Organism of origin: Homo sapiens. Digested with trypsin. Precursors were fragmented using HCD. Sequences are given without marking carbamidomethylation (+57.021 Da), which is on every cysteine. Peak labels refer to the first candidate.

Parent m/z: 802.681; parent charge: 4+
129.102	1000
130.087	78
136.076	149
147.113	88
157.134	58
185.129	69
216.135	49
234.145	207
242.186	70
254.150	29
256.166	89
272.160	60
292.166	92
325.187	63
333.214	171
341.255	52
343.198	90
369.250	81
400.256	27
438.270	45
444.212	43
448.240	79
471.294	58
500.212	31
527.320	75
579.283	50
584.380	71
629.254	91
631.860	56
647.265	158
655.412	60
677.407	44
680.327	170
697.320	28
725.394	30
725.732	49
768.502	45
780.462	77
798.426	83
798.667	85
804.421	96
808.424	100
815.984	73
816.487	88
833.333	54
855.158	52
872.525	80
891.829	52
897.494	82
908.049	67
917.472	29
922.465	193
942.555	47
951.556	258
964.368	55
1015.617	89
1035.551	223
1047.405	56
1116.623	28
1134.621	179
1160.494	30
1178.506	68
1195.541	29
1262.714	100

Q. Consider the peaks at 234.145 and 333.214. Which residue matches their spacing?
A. Subtraction gives 99.069, which matches the residue mass of valine (V) (99.068).

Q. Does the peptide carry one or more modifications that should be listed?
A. Yes, the following: cyclisation to pyroglutamate on the N-terminus.

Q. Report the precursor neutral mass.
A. 3206.695 Da, calculated as (m/z − 1.00728) × 4.

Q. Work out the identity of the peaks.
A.
147.11  y1 +K
234.15  y2 +S
333.21  y3 +V
448.24  y4 +D
579.28  y5 +M
680.33  y6 +T
808.42  y7 +K
922.47  y8 +N
1035.55  y9 +L
1134.62  y10 +V
1262.71  y11 +K
631.86  y11++
780.46  y14++ +LAI
815.98  y15++ +A
872.53  y16++ +L
908.05  y17++ +A
951.56  y18++ +S
677.41  y19+++ +K
897.49  y25+++
647.27  b5
833.33  b7 +GE
964.37  b8 +M
1178.51  b10 +TL
697.32  b12++ +KS
129.10  y1-H2O
130.09  y1-NH3
216.14  y2-H2O
942.56  y18-H2O++
500.21  b4-H2O
629.25  b5-H2O
1047.41  b9-H2O
1160.49  b10-H2O
798.43  prec-NH3++++
157.13  internal-AL-CO
185.13  internal-AL
242.19  internal-LK
254.15  internal-SAL-H2O
256.17  internal-ALA
272.16  internal-SAL
292.17  internal-YK
341.26  internal-IKV
343.20  internal-SALA
369.25  internal-ALAL
400.26  internal-LKSA
444.21  internal-KEGE
136.08  immonium Y
816.49  y15++ 13C

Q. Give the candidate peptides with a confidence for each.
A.
1. [Gln->pyro-Glu]-QDYKEGEMTLKSALALAIKVLNKTMDVSK (very high)

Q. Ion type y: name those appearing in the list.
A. y1, y2, y3, y4, y5, y6, y7, y8, y9, y10, y11, y14, y15, y16, y17, y18, y19 and y25.

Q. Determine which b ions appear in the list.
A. b5, b7, b8, b10 and b12.